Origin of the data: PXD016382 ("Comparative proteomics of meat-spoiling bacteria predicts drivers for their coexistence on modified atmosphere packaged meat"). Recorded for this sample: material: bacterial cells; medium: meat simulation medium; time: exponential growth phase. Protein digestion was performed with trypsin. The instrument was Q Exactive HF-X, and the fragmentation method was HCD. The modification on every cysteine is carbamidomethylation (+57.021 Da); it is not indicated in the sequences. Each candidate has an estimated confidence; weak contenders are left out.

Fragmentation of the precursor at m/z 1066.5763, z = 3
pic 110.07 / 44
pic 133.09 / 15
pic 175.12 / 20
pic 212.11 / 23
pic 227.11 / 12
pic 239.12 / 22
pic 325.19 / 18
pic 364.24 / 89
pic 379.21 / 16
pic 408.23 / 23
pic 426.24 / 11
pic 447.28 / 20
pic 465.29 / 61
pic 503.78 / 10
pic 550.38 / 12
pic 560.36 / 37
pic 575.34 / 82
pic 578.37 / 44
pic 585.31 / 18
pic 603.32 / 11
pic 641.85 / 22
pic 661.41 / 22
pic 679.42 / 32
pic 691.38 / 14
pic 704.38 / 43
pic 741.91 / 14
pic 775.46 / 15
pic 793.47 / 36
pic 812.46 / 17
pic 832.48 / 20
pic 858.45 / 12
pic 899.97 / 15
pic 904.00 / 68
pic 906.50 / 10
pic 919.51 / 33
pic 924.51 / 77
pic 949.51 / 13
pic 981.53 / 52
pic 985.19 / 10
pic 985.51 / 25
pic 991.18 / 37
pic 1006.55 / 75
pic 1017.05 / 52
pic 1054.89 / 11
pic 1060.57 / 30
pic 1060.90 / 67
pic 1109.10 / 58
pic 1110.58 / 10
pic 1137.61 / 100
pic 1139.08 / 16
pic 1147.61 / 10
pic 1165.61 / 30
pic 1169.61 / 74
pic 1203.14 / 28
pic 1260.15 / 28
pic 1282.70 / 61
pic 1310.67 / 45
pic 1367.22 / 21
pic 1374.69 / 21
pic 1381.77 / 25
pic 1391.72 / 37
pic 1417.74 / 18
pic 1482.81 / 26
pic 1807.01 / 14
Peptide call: ILHTLTNMGPSPEPNLTVLYSSKEPVGFR - very strong, 99%
Mods: none; Precursor error: +15.0 ppm; Bonds covered: 22 of 28; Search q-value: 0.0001; Protein's organism: Carnobacterium divergens; Residues the ladder does not order: P12-E13, P14-L16, P25-V26, G27-F28
Fragment annotation:
pic 110.07 / 44 imm H
pic 133.09 / 15 n/a
pic 175.12 / 20 y1
pic 212.11 / 23 PN internal
pic 227.11 / 12 PE internal
pic 239.12 / 22 HT internal
pic 325.19 / 18 PNL internal
pic 364.24 / 89 b3
pic 379.21 / 16 y3
pic 408.23 / 23 y7-NH3(2+)
pic 426.24 / 11 PNLT internal
pic 447.28 / 20 n/a
pic 465.29 / 61 b4
pic 503.78 / 10 y9(2+)
pic 550.38 / 12 a5
pic 560.36 / 37 b5-H2O
pic 575.34 / 82 y5
pic 578.37 / 44 b5
pic 585.31 / 18 y10(2+)
pic 603.32 / 11 n/a
pic 641.85 / 22 y11(2+)
pic 661.41 / 22 b6-H2O
pic 679.42 / 32 b6
pic 691.38 / 14 y12(2+)
pic 704.38 / 43 y6
pic 741.91 / 14 y13(2+)
pic 775.46 / 15 b7-H2O
pic 793.47 / 36 b7
pic 812.46 / 17 n/a
pic 832.48 / 20 y7
pic 858.45 / 12 b16(2+)
pic 899.97 / 15 b17-H2O(2+)
pic 904.00 / 68 y16(2+)
pic 906.50 / 10 b8-H2O
pic 919.51 / 33 y8
pic 924.51 / 77 b8
pic 949.51 / 13 b18-H2O(2+)
pic 981.53 / 52 b9
pic 985.19 / 10 n/a
pic 985.51 / 25 n/a
pic 991.18 / 37 y27(3+)
pic 1006.55 / 75 y9
pic 1017.05 / 52 y18(2+)
pic 1054.89 / 11 n/a
pic 1060.57 / 30 y19(2+)
pic 1060.90 / 67 parent-NH3(3+)
pic 1109.10 / 58 y20(2+)
pic 1110.58 / 10 n/a
pic 1137.61 / 100 y21(2+)
pic 1139.08 / 16 n/a
pic 1147.61 / 10 b11-H2O
pic 1165.61 / 30 b11
pic 1169.61 / 74 y10
pic 1203.14 / 28 y22(2+)
pic 1260.15 / 28 y23(2+)
pic 1282.70 / 61 y11
pic 1310.67 / 45 y24(2+)
pic 1367.22 / 21 y25(2+)
pic 1374.69 / 21 b13-NH3
pic 1381.77 / 25 y12
pic 1391.72 / 37 b13
pic 1417.74 / 18 y26(2+)
pic 1482.81 / 26 y13
pic 1807.01 / 14 y16